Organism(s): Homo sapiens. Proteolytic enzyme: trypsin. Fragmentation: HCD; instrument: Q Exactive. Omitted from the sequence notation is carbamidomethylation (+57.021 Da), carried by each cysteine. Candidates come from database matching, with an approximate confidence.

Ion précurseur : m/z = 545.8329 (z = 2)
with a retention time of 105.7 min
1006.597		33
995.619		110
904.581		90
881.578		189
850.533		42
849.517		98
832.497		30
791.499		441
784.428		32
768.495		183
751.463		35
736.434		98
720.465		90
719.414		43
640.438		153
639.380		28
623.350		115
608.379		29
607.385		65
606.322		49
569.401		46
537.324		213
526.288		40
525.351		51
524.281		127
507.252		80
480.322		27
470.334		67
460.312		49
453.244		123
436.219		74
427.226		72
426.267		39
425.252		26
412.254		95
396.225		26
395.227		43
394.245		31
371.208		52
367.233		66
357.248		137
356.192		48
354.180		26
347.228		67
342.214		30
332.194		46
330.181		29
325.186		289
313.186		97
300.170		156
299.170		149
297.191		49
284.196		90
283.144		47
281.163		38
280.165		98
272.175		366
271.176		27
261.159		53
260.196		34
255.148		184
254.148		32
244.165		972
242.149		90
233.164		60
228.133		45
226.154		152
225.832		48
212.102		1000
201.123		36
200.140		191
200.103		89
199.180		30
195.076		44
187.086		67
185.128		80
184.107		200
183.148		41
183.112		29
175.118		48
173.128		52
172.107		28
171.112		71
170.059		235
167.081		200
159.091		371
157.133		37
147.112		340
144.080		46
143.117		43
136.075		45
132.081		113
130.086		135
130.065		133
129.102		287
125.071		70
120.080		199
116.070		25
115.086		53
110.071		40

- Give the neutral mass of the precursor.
  It comes to 1089.651 Da, via (m/z − 1.00728) × 2.

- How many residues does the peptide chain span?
  It contains 9 residues.

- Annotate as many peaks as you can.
  y1 +K 147.112
y2 +L 260.196
y3 +S 347.228
y4 +L 460.312
y5 +F 607.385
y6 +L 720.465
y7 +A 791.499
y8 +L 904.581
b2 +WL 300.170
b3 +A 371.208
y1-H2O 129.102
y1-NH3 130.086
a2 272.175
precursor-NH3++ 537.324
int(ALF) 332.194
imm(F) 120.080
imm(W) 159.091

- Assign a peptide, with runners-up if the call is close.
  WLALFLSLK 99%

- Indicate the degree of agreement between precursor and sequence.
  Calc. m/z 545.8366, error -6.8 ppm.

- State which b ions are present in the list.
  b2 and b3.

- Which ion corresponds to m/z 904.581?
  Ion: y8. m/z: 904.581. Corresponds to the last 8 residues (LALFLSLK), charge 1+.

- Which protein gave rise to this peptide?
  Chromatin-remodeling ATPase INO80 (INO80, Q9ULG1), residues 913 to 921.